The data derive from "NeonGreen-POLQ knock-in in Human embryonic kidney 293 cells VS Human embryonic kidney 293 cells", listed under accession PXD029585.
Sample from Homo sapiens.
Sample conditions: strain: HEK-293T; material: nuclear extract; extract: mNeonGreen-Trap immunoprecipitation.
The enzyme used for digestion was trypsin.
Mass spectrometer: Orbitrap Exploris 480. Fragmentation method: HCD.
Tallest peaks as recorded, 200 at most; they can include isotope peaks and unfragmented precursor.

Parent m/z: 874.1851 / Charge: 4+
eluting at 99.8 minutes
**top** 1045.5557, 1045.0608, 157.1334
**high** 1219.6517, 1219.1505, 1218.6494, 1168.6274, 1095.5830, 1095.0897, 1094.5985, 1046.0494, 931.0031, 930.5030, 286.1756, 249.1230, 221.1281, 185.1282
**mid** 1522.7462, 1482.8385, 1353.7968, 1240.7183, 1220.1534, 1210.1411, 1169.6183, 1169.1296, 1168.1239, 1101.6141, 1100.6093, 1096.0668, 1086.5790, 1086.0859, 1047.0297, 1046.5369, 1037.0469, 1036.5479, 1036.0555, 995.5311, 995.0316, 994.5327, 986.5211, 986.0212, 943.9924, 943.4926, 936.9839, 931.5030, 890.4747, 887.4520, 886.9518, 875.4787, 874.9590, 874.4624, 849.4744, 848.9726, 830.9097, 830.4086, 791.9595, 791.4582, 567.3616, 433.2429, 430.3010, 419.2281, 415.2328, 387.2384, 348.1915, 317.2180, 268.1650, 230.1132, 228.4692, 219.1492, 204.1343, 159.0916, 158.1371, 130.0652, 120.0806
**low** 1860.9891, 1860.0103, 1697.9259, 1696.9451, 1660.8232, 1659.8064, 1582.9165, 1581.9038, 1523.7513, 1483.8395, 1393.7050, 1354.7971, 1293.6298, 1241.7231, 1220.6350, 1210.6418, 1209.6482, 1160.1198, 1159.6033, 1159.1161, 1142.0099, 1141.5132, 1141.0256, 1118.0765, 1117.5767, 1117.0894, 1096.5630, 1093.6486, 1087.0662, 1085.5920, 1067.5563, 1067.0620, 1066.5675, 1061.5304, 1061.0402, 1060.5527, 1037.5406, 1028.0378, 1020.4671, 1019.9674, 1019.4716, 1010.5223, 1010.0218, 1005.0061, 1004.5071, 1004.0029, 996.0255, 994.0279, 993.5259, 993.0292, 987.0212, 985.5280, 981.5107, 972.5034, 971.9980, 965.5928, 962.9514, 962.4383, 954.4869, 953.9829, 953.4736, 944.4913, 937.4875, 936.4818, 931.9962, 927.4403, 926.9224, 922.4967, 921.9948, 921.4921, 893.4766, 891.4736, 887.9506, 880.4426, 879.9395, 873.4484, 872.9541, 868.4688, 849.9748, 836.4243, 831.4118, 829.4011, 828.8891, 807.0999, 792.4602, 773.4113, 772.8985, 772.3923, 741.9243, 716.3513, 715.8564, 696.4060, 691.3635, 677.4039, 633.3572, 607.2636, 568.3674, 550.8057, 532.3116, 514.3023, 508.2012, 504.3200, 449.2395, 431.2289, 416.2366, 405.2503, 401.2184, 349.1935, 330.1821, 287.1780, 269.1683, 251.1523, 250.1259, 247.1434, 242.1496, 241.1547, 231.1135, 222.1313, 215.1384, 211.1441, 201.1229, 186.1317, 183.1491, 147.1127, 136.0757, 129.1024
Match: DFRDYLMSTHFWGPVANWGLPIAAINDMKK [low, 60%]
Measured neutral mass: 3492.711 Da
Peaks accounted for:
120.0806,imm. F
129.1024,y1-H2O+
136.0757,imm. Y
147.1127,y1+
159.0916,imm. W
401.2184,y7-H2O++
550.8057,y10++
890.4747,y8+
891.4736,y8+ isotope
926.9224,b15++
962.4383,b16++
1019.4716,b17++
1019.9674,b17++ isotope
1020.4671,b17++ 2nd isotope
1100.6093,y10+
1101.6141,y10+ isotope
1141.0256,b19++
1293.6298,b22-H2O++
Further peaks fit a co-eluting peptide: AITFVTQYDVELFQRIEHLIGK (3+, m/z 874.14): b2+ 185.1282, y2+ 204.1343, b3+ 286.1756, y3+ 317.2180, y4+ 430.3010, b4+ 433.2429, b5+ 532.3116, y5+ 567.3616, b6+ 633.3572, y6+ 696.4060, y8+ 965.5928, y9+ 1093.6486, y10+ 1240.7183, y11+ 1353.7968, y12+ 1482.8385, y13+ 1581.9038, y14+ 1696.9451